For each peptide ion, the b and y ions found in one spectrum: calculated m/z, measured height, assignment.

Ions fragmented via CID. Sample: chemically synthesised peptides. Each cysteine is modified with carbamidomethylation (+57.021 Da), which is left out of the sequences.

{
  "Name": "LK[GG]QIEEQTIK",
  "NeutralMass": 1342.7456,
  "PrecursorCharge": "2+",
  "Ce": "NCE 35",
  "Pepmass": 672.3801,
  "mz_values": [260.197,356.229,361.245,484.288,489.303,492.261,494.769,542.785,597.372,599.327,615.838,618.346,726.414,747.388,855.457,860.472,983.516,988.531,1084.563,1197.647],
  "intensity_values": [3,24,6,30,12,1,2,2,19,1,46,23,11,36,10,42,5,100,8,15],
  "assignment": ["y2","b2","y3","b3","y4","b7^2+","y8^2+","b8^2+","b4","b9^2+","y9^2+","y5","b5","y6","b6","y7","b7","y8","b8","b9"]
}

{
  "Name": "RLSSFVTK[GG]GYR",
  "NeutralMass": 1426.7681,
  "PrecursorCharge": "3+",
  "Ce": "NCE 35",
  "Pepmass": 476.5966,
  "mz_values": [175.119,270.192,296.166,319.174,338.182,345.700,357.224,369.698,395.204,396.224,419.233,444.257,492.767,517.293,536.283,545.804,591.325,627.336,637.342,690.393,738.389,791.441,837.458],
  "intensity_values": [7,2,1,22,16,5,5,94,100,35,30,13,1,16,3,5,84,9,34,86,56,18,4],
  "assignment": ["y1","b2","b5^2+","y4^2+","y2","b6^2+","b3","y5^2+","y3","b7^2+","y6^2+","b4","y7^2+","b8^2+","y8^2+","b9^2+","b5","b10^2+","y4","b6","y5","b7","y6"]
}

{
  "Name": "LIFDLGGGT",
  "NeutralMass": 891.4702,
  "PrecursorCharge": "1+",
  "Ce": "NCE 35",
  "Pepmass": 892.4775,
  "mz_values": [291.130,374.244,404.214,489.271,519.241,602.355,659.376,666.309,716.398,773.419,779.393],
  "intensity_values": [2,1,16,38,15,57,45,53,54,100,3],
  "assignment": ["y4","b3","y5","b4","y6","b5","b6","y7","b7","b8","y8"]
}

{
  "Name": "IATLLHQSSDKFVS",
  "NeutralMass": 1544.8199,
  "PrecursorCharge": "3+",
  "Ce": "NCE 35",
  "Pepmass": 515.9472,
  "mz_values": [185.128,286.176,298.158,341.674,385.190,399.260,432.751,449.219,476.267,480.282,574.291,595.309,630.833,649.403,671.362,681.357,682.341,716.875,720.896,769.373,777.462],
  "intensity_values": [9,3,2,1,2,4,2,51,4,8,32,3,22,2,6,100,92,35,21,4,4],
  "assignment": ["b2","b3","y5^2+","y6^2+","y7^2+","b4","b8^2+","y8^2+","b9^2+","y4","y10^2+","y5","y11^2+","b6","b12^2+","y12^2+","y6","y13^2+","b13^2+","y7","b7"]
}

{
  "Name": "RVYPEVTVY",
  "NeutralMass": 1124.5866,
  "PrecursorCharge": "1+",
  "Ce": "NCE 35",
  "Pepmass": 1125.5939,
  "mz_values": [419.240,481.266,516.293,645.336,707.361,744.404,845.452,870.424,944.520],
  "intensity_values": [12,2,7,100,10,13,28,9,80],
  "assignment": ["b3","y4","b4","b5","y6","b6","b7","y7","b8"]
}

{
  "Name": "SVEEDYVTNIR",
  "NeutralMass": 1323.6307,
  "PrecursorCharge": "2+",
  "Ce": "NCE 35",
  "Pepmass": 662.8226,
  "mz_values": [187.108,288.203,316.150,383.216,402.246,445.193,503.294,505.251,560.220,569.772,602.362,619.307,723.283,765.425,822.352,880.452,923.399,1009.495,1037.442,1138.537,1150.526],
  "intensity_values": [2,13,9,1,36,10,100,2,24,37,46,12,17,27,34,29,12,30,12,36,10],
  "assignment": ["b2","y2","b3","y6^2+","y3","b4","y4","y8^2+","b5","y9^2+","y5","y10^2+","b6","y6","b7","y7","b8","y8","b9","y9","b10"]
}

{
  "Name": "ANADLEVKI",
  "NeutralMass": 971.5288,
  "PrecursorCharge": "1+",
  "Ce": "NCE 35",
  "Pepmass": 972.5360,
  "mz_values": [359.265,372.151,485.235,488.308,601.392,614.278,713.346,716.419,787.456,841.441,901.499],
  "intensity_values": [12,8,12,11,28,56,100,8,9,14,2],
  "assignment": ["y3","b4","b5","y4","y5","b6","b7","y6","y7","b8","y8"]
}

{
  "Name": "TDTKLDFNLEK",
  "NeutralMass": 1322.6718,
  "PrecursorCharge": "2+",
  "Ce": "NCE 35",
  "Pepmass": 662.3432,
  "mz_values": [217.082,276.155,318.130,389.239,446.225,503.282,554.306,559.309,611.819,650.351,674.336,765.378,821.404,878.462,935.447,1006.557,1048.531,1107.604,1177.573],
  "intensity_values": [2,2,2,3,2,7,100,6,5,16,7,22,3,45,2,7,4,3,6],
  "assignment": ["b2","y2","b3","y3","b4","y4","y9^2+","b5","y10^2+","y5","b6","y6","b7","y7","b8","y8","b9","y9","b10"]
}

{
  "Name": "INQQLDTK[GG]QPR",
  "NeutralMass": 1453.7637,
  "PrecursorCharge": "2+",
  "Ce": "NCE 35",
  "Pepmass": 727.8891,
  "mz_values": [228.134,272.172,356.193,372.212,400.230,484.251,486.267,592.307,597.336,614.326,640.833,642.368,671.347,712.362,743.416,813.410,858.443,971.527,1055.548,1099.585,1183.607,1227.644,1280.659],
  "intensity_values": [6,73,11,1,61,32,5,1,30,32,4,38,75,36,78,10,100,81,38,37,56,8,3],
  "assignment": ["b2","y2","b3","y5^2+","y3","b4","y7^2+","b9^2+","b5","y9^2+","b10^2+","y4","y10^2+","b6","y5","b7","y6","y7","b8","y8","b9","y9","b10"]
}

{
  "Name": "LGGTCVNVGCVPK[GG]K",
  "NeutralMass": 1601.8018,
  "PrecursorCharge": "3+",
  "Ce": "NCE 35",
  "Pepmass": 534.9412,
  "mz_values": [171.113,195.129,228.134,243.655,293.190,329.182,373.205,389.251,401.716,451.250,486.303,489.213,508.271,557.805,585.372,588.281,637.821,688.345,702.324,716.855,728.855,745.403,801.392,802.424,858.414,901.492,1018.444,1117.513],
  "intensity_values": [2,5,4,15,4,4,5,16,19,6,100,6,12,4,18,10,6,7,18,12,12,44,9,19,6,1,7,2],
  "assignment": ["b2","y2^2+","b3","y3^2+","y4^2+","b4","y5^2+","y2","y6^2+","y7^2+","y3","b5","y8^2+","y9^2+","y4","b6","y10^2+","y11^2+","b7","y12^2+","b13^2+","y5","b8","y6","b9","y7","b10","b11"]
}

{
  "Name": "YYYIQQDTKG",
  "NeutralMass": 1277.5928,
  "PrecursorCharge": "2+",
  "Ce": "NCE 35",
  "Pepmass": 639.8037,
  "mz_values": [204.134,305.182,327.134,420.209,476.740,490.197,548.267,558.272,602.288,603.281,676.326,731.340,789.410,859.398,952.473,974.425,1075.473,1115.537],
  "intensity_values": [3,8,36,8,7,36,21,8,23,28,43,16,48,13,100,13,21,5],
  "assignment": ["y2","y3","b2","y4","y8^2+","b3","y5","y9^2+","b9^2+","b4","y6","b5","y7","b6","y8","b7","b8","y9"]
}

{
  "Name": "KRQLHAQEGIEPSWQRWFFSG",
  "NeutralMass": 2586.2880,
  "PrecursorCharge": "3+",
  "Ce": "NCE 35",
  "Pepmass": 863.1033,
  "mz_values": [310.140,332.206,367.725,431.754,457.208,496.275,524.786,526.346,557.267,581.328,600.783,643.287,645.849,649.309,663.405,694.376,713.831,734.442,737.892,770.373,798.883,799.389,830.931,894.961,927.447,962.952,973.011,991.543,1031.482,1048.565,1066.051,1088.024,1113.526,1139.585,1152.053,1161.649,1200.558,1213.119,1230.104,1290.691,1297.611,1426.654,1596.759,1725.802],
  "intensity_values": [2,2,2,5,1,12,7,4,1,17,2,3,100,22,10,5,2,8,6,17,4,20,24,11,9,3,5,3,5,2,16,2,7,30,3,7,6,11,2,15,51,11,3,1],
  "assignment": ["y3","b5^2+","b6^2+","b7^2+","y4","b8^2+","b9^2+","b4","y8^2+","b10^2+","y9^2+","y5","b11^2+","y10^2+","b5","b12^2+","y11^2+","b6","b13^2+","y12^2+","y13^2+","y6","b14^2+","b15^2+","y7","y16^2+","b16^2+","b8","y17^2+","b9","b17^2+","y18^2+","y8","b18^2+","y19^2+","b10","y9","b19^2+","y20^2+","b11","y10","y11","y13","y14"]
}